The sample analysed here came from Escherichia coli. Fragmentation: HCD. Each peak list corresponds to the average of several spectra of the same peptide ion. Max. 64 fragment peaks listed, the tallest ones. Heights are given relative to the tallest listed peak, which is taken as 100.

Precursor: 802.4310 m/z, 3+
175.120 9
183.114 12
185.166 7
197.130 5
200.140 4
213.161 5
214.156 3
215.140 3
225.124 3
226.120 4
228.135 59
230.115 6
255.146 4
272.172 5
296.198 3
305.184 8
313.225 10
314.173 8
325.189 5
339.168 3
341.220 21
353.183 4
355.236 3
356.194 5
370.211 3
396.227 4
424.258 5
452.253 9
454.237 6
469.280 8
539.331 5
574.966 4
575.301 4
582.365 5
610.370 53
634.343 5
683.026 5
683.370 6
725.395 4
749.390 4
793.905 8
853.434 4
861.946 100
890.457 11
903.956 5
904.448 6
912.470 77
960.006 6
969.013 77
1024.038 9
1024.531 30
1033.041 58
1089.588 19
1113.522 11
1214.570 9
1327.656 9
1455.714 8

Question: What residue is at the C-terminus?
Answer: Arginine (R).

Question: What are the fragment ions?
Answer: y1 (175.120) | y2 (272.172) | y5 (539.331) | y6 (610.370) | y7 (725.395) | y12++ (634.343) | y14++ (749.390) | y16++ (861.946) | y17++ (912.470) | y18++ (969.013) | y19++ (1033.041) | y20++ (1089.588) | b3 (228.135) | b4 (341.220) | b5 (469.280) | b6 (582.365) | y2-NH3 (255.146) | y16-NH3++ (853.434) | y17-NH3++ (903.956) | y18-H2O++ (960.006) | y19-H2O++ (1024.038) | y19-NH3++ (1024.531) | b5-NH3 (452.253) | a3 (200.140) | a4 (313.225) | int. VI-CO (185.166) | int. PV (197.130) | int. VI (213.161) | int. LT (215.140) | int. PQ (226.120) | int. QT (230.115) | int. IQL (355.236) | y17-NH3++ isotope (904.448)

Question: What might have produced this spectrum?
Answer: {"GAVIQLTPQTEAVRSEDAPVAPR": "near certain, 99%"}

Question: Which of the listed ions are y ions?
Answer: y1, y2, y5, y6, y7, y12, y14, y16, y17, y18, y19 and y20.

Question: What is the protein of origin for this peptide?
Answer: Protein AsmA (asmA, P28249), residues 108 to 130.

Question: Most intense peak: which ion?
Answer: Ion: y16++. m/z: 861.946. Corresponds to the last 16 residues (PQTEAVRSEDAPVAPR), charge 2+.

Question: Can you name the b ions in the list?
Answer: b3, b4, b5 and b6.